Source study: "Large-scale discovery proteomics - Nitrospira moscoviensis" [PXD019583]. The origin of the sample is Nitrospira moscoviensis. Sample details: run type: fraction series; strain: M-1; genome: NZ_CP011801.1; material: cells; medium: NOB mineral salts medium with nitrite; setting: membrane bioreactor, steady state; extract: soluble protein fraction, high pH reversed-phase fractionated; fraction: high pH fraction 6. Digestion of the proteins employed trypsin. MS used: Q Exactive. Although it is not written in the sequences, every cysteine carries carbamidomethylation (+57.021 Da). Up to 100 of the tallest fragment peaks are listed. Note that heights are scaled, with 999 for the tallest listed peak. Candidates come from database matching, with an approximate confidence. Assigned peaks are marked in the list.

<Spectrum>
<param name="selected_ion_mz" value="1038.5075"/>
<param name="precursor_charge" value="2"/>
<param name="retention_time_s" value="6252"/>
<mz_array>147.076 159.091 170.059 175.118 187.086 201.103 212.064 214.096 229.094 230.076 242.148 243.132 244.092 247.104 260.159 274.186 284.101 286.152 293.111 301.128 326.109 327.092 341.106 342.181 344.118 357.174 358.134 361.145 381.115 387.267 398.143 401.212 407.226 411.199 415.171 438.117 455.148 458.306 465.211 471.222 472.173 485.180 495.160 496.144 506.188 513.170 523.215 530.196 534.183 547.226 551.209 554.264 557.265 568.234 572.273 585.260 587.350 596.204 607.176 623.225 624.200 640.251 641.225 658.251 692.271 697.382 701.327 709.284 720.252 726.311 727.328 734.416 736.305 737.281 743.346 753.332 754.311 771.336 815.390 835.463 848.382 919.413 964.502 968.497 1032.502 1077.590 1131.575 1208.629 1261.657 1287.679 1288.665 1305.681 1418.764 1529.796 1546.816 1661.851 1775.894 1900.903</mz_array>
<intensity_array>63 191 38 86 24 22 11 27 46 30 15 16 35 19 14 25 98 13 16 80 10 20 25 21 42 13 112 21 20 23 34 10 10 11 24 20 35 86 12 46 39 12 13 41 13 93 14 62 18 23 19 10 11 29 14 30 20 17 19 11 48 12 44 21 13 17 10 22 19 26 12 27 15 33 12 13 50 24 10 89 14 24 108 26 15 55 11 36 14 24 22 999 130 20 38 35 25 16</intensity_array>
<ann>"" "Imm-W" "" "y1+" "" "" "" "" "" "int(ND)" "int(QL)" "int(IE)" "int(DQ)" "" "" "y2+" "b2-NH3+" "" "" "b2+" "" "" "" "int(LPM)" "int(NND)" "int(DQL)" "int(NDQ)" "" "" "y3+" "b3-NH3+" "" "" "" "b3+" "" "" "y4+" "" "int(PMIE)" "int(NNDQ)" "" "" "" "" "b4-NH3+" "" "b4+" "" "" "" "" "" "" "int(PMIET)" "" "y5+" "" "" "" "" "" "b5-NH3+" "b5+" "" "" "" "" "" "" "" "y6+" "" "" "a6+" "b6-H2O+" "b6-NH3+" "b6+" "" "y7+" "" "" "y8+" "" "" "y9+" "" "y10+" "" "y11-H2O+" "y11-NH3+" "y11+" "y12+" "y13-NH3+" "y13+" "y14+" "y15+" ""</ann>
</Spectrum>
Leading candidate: WNNDQLPMIETFEALVR
Confidence: very strong, 99%
Modified residues: none
Precursor error: -6.8 ppm
Cleavages seen: 15 of 16
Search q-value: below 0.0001
Protein: Uncharacterized protein (NITMOv2_4591, A0A0K2GJ39)
Protein positions: 419-435
Organism: Nitrospira moscoviensis
Neutral mass: 2075.000 Da